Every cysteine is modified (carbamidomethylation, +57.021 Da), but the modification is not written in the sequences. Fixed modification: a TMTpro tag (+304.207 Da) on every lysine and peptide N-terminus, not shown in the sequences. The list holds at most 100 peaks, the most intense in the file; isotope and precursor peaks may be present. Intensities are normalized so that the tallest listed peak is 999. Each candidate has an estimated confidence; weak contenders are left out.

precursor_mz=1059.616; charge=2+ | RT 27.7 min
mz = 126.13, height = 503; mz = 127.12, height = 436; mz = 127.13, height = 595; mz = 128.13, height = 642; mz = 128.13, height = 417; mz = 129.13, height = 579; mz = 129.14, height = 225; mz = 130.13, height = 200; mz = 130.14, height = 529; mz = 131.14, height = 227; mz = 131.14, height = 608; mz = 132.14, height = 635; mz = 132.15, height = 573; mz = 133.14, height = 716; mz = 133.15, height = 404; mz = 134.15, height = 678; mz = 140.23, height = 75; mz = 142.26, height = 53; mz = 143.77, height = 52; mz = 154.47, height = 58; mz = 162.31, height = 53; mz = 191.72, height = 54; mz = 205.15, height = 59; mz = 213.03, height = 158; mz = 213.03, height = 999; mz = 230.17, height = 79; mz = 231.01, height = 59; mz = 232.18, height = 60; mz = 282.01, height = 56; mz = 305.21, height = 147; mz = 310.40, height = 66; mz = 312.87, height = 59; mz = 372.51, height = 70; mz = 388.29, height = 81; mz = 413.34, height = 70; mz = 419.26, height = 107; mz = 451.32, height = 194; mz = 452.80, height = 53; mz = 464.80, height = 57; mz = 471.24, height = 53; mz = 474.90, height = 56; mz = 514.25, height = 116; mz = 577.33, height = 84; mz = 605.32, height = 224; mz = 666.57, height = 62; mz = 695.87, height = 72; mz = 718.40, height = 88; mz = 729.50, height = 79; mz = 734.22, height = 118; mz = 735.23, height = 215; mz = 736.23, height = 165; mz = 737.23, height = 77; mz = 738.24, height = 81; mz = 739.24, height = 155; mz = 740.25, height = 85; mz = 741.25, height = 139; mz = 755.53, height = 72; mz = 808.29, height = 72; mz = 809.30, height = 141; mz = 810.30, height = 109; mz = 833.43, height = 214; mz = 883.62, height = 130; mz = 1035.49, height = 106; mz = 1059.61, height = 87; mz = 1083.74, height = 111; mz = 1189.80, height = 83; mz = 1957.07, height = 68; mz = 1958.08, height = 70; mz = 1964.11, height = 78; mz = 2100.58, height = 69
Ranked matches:
1. NGEIDSDTVKK	high
Modifications: only the fixed ones
Calculated mass: 2117.2150 Da
Bonds covered: 7 of 10
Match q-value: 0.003
Protein: ATP-dependent 6-phosphofructokinase, platelet type (Pfkp, P47860)
Protein positions: 151-161
Protein's organism: Rattus norvegicus
Residues the ladder does not order: G2-E3, S6-D7, T8-V9
Peaks accounted for: reporter at 126.13; reporter at 127.12; reporter at 127.13; reporter at 128.13; reporter at 128.13; reporter at 129.13; reporter at 129.14; reporter at 130.13; reporter at 130.14; reporter at 131.14; reporter at 131.14; reporter at 132.14; reporter at 132.15; reporter at 133.14; reporter at 133.15; reporter at 134.15; whole tag at 305.21; b1 at 419.26; y1 at 451.32; a3 at 577.33; b3 at 605.32; b4 at 718.40; b5 at 833.43; y2 at 883.62; b7 at 1035.49; precursor²⁺ at 1059.61; y4 at 1083.74

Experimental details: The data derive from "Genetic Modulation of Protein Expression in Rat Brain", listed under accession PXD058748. The biological material was derived from Rattus norvegicus. Recorded for this sample: material: whole brain. The peptides result from digestion with trypsin. Tandem mass spectra were obtained on Orbitrap Fusion by means of HCD fragmentation.